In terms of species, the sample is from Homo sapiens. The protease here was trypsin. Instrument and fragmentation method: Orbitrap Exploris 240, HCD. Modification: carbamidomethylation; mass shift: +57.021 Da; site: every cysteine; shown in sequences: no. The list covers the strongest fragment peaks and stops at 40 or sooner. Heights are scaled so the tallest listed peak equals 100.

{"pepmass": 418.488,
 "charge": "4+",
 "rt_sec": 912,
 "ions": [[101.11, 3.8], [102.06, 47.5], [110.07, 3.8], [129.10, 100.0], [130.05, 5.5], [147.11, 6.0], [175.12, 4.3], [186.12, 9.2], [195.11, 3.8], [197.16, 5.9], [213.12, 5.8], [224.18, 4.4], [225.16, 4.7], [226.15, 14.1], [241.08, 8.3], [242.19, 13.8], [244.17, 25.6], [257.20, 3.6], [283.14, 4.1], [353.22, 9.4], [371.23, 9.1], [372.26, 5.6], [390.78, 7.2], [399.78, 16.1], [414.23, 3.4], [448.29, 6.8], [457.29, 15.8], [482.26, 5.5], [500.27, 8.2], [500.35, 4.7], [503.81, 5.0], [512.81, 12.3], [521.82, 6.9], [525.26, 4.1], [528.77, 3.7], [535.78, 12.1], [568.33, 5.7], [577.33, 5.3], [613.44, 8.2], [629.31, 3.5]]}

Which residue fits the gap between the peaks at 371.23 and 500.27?
Between the peaks lies a gap of 129.04, matching glutamate (E), for which the residue mass is 129.04.

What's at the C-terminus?
Lysine, written K.

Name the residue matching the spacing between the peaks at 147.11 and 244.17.
Gap: 97.06 | Match: proline (P) | Residue mass: 97.05

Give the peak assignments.
a(1) at 101.11, imm(E) at 102.06, y(1)-H2O at 129.10, y(1) at 147.11, internal GK at 186.12, b(2)-H2O at 224.18, b(2)-NH3 at 225.16, y(2)-H2O at 226.15, b(2) at 242.19, y(2) at 244.17, internal KK at 257.20, b(3)-H2O at 353.22, b(3) at 371.23, y(3) at 372.26, y(7)(2+) at 399.78, parent-NH3(4+) at 414.23, y(8)-H2O(2+) at 448.29, y(8)(2+) at 457.29, b(4)-H2O at 482.26, b(4) at 500.27, y(4) at 500.35, y(9)-H2O(2+) at 512.81, y(9)(2+) at 521.82, y(10)-H2O(2+) at 577.33, y(5) at 613.44, b(5) at 629.31

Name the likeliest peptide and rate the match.
KLEEEEDGKLKKPK, confident

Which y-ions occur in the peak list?
y1, y2, y3, y4, y5, y7, y8 and y9.

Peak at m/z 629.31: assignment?
Ion b(5) is the peak at m/z 629.31: the first 5 residues (KLEEE), charge 1+.

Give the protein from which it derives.
DNA topoisomerase 1 (TOP1, P11387), residues 164 to 177.